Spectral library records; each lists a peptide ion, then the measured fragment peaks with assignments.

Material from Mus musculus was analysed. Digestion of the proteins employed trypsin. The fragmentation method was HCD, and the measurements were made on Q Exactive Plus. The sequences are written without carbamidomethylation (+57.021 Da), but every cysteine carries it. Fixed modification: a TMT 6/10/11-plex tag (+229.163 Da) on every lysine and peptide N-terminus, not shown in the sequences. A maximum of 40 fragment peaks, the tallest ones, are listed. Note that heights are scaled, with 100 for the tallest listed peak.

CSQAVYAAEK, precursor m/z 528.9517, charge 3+
[110.071,31]
[115.087,6] internal AA-CO
[119.049,5]
[120.081,22]
[136.075,100] Imm-Y
[143.081,4] internal AA
[173.092,4]
[175.118,9]
[207.112,14] internal YA-CO
[227.102,5]
[230.169,30] tag ion
[235.107,10] internal YA
[294.143,6]
[298.138,5]
[303.148,13]
[338.667,13]
[376.274,43] y1
[390.199,9] b1
[430.277,7]
[477.230,6] b2
[487.306,6] y2-H2O
[494.258,9]
[505.317,37] y2
[521.767,8]
[559.319,4]
[572.289,5]
[572.792,6]
[576.354,44] y3
[577.294,6] a3
[586.288,9]
[605.289,43] b3
[640.820,4]
[647.390,26] y4
[648.331,12] a4
[656.370,10]
[676.326,85] b4
[747.401,6] a5
[775.394,48] b5
[810.453,16] y5
[938.457,5] b6
Estimated probability: 99%

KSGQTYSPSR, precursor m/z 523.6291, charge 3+
[136.075,9] Imm-Y
[158.092,6] y1-NH3
[173.149,7]
[175.118,25] y1
[176.159,22]
[185.092,7]
[188.159,8]
[229.186,6]
[230.169,99] tag ion
[243.152,5]
[245.180,8]
[246.165,7]
[248.180,100]
[261.175,21]
[263.191,12]
[342.175,8] y3-NH3
[366.244,5] b3^2
[404.294,9]
[406.300,11]
[407.258,6]
[409.263,7]
[411.271,8]
[416.179,8]
[430.272,11] b4^2
[435.295,7]
[465.154,6]
[466.156,6]
[466.800,8]
[480.797,17] b5^2
[505.348,13]
[517.627,6] parent-H2O^3
[517.959,8] parent-NH3^3
[548.330,9]
[562.328,13] b6^2
[605.843,18] b7^2
[705.876,9]
[706.377,20]
[706.880,21]
[707.384,22]
[1254.614,5]
Estimated probability: 99%

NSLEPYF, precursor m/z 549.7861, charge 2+
[102.055,22] Imm-E
[110.071,41]
[120.081,31] Imm-F
[136.039,6]
[136.075,22] Imm-Y
[166.086,16] y1
[185.055,6]
[226.081,13]
[230.169,20] tag ion
[233.128,35]
[245.180,21]
[261.123,10]
[283.103,7]
[319.694,9]
[329.148,8] y2
[333.691,40]
[344.212,9] b1
[376.274,9]
[376.715,6]
[381.707,6]
[390.211,7]
[390.712,78]
[400.274,6]
[403.249,6] a2
[424.744,9]
[431.244,29] b2
[433.257,12]
[447.254,13]
[496.254,17]
[501.322,9]
[504.267,9]
[504.768,100]
[516.333,8] a3
[529.317,35]
[540.304,7]
[544.327,22] b3
[554.301,9]
[645.375,13] a4
[666.374,14]
[673.370,52] b4
Estimated probability: 99%

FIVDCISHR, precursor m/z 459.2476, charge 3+
[110.071,35] Imm-H
[116.016,7]
[120.081,18] Imm-F
[133.043,35] Imm-C(cam)
[133.060,14]
[133.086,8]
[136.075,10]
[158.092,10] y1-NH3
[175.118,70] y1
[200.108,9] y3^2
[225.097,21] internal SH
[230.169,100] tag ion
[231.666,10]
[245.180,23]
[246.126,8]
[247.196,18]
[248.180,29]
[273.211,9]
[274.186,14]
[278.160,52]
[312.176,12] y2
[349.242,18] a1
[376.274,31]
[377.237,68] b1
[382.182,8] y3-NH3
[388.256,15]
[399.208,75] y3
[444.798,15]
[455.767,21]
[462.326,16] a2
[489.361,7]
[490.321,75] b2
[504.335,11]
[512.292,21] y4
[518.331,10]
[567.315,8]
[589.388,21] b3
[672.322,14] y5
[704.416,41] b4
[787.347,10] y6
Estimated probability: 99%

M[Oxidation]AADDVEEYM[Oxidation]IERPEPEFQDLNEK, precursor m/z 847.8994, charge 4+
[102.055,20] Imm-E
[120.080,73] Imm-F
[136.075,70] Imm-Y
[165.101,11]
[199.107,17] internal PE-CO
[201.122,21]
[227.101,37] internal PE
[230.169,71] tag ion
[244.091,22] internal QD
[245.180,36]
[259.091,16] internal EE
[263.190,11]
[276.133,14] internal FQ
[376.274,98] y1
[391.158,13] internal FQD
[487.305,15] y2-H2O
[505.316,65] y2
[519.277,10] b3
[570.306,14] b4-CH4SO
[602.331,20] y3-NH3
[617.253,16] internal PEFQD
[619.358,100] y3
[630.326,13]
[634.305,12] b4
[685.331,40] b5-CH4SO
[732.441,29] y4
[749.329,50] b5
[784.399,11] b6-CH4SO
[875.905,13]
[907.903,13] b13^2
[913.440,15] b7-CH4SO
[977.439,18] b7
[988.952,19]
[1020.948,12] b15^2
[1021.451,17] b15^2 isotope
[1042.483,15] b8-CH4SO
[1101.999,15]
[1106.480,23] b8
[1133.997,14] b17^2
[1265.580,11]
Estimated probability: 99%

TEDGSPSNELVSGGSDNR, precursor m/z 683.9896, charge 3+
[102.055,13] Imm-E
[110.072,23]
[136.076,8]
[158.092,13] y1-NH3
[167.082,9]
[175.119,45] y1
[216.098,8] internal NE-CO
[226.082,16] internal NE-H2O
[230.170,32] tag ion
[244.093,17] internal NE
[245.181,10]
[253.129,22]
[259.942,12]
[272.135,21] y2-NH3
[281.124,58] internal PSN-H2O
[289.162,96] y2
[299.135,22] internal PSN
[346.183,16]
[376.276,9]
[380.192,9]
[428.178,20] internal PSNE
[460.260,11] b2
[548.242,22] y5
[564.752,9]
[573.759,33]
[574.260,34]
[575.289,34] b3
[605.264,34] y6
[632.309,22] b4
[635.345,11]
[691.346,27] a5
[692.296,91] y7
[701.330,30] b5-H2O
[719.341,100] b5
[791.363,46] y8
[885.413,14] b7-H2O
[903.426,19] b7
[989.459,10]
[1017.468,13] b8
[1146.512,25] b9
Estimated probability: 99%